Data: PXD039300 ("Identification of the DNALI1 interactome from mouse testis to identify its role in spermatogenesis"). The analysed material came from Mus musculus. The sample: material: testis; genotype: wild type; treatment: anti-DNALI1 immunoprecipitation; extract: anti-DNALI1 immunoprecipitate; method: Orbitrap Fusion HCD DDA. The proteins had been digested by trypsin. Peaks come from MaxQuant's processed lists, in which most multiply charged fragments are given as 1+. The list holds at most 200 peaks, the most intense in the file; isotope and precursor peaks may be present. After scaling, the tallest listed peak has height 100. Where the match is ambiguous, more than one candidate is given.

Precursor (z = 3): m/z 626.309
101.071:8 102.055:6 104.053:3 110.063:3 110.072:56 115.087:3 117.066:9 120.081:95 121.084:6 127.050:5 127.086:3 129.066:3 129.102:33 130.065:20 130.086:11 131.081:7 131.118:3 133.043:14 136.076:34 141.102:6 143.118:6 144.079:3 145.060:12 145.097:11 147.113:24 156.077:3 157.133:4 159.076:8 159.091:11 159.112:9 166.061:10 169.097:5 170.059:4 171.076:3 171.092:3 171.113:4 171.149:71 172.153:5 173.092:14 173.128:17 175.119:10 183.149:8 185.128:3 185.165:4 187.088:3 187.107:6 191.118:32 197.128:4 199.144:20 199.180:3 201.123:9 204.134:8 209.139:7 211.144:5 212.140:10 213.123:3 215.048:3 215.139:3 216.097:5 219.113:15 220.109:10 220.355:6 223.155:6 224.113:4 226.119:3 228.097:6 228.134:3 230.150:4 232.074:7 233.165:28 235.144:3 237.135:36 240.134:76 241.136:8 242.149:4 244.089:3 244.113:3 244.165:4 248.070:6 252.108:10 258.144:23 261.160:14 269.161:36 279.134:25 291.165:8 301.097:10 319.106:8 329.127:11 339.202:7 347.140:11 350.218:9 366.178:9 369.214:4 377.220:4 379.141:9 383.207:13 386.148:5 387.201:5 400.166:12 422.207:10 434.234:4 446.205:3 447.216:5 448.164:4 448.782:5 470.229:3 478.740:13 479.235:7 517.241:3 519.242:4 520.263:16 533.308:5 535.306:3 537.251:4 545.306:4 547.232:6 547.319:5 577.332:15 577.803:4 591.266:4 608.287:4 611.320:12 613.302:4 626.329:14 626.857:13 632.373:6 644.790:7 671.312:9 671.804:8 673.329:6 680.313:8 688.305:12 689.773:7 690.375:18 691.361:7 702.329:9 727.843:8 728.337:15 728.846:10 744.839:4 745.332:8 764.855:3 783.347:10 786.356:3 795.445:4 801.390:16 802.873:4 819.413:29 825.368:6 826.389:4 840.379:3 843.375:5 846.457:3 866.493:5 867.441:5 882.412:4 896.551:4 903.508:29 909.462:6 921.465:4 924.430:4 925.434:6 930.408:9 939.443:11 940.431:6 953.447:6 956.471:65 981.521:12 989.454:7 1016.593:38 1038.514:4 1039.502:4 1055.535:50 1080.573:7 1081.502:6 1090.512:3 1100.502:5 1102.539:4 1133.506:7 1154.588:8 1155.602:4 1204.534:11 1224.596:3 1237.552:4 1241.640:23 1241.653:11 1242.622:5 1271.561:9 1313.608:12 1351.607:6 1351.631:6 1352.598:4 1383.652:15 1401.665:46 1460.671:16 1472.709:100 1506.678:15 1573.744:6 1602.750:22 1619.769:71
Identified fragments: E immonium = 102.055, H immonium = 110.072, a2 = 117.066, F immonium = 120.081, F immonium iso1 = 121.084, b2-H2O = 127.050, C(cam) immonium = 133.043, int GL-CO = 143.118, b2 = 145.060, int SV-CO = 159.112, int SV-H2O = 169.097, int GL = 171.113, int VV-CO = 171.149, int VV-CO iso1 = 172.153, int SL-CO = 173.128, int SV = 187.107, int FA-CO = 191.118, int VV = 199.144, int SL = 201.123, int VH-CO = 209.139, int FA = 219.113, int HN-CO = 224.113, a3 = 230.150, int AC[Carbamidomethyl] = 232.074, int LF-CO = 233.165, int VH = 237.135, b3-H2O = 240.134, b3-H2O iso1 = 241.136, int C[Carbamidomethyl]S = 248.070, int HN = 252.108, b3 = 258.144, int LF = 261.160, y2 = 269.161, int AC[Carbamidomethyl]S-H2O = 301.097, int AC[Carbamidomethyl]S = 319.106, int C[Carbamidomethyl]SV-H2O = 329.127, int C[Carbamidomethyl]SV = 347.140, y3-NH3 = 366.178, int FAC[Carbamidomethyl] = 379.141, y3 = 383.207, b4-H2O = 387.201, int C[Carbamidomethyl]SVV = 446.205, y8-NH3++ = 470.229, y8++ = 478.740, y4 = 520.263, y10++ = 577.803, y6 = 690.375, y13-H2O++ = 727.843, y13-NH3++ = 728.337, y7-H2O = 801.390, y7 = 819.413, b9 = 921.465, y8-NH3 = 939.443, y8 = 956.471, y9-NH3 = 1038.514, y9 = 1055.535, y11-NH3 = 1224.596, y11 = 1241.640, y12-H2O = 1383.652, y12 = 1401.665, y13 = 1472.709, y14-NH3 = 1602.750, y14 = 1619.769
Assignment: GSLFAC[Carbamidomethyl]SVVHEGLHNHL, probability 99%
Mods: carbamidomethylation on C6 | Chemical formula: C82H125N25O24S | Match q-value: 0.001 | Neutral mass: 1875.905 Da | Residues the ladder does not order: G1-S2, G12-L13, H16-L17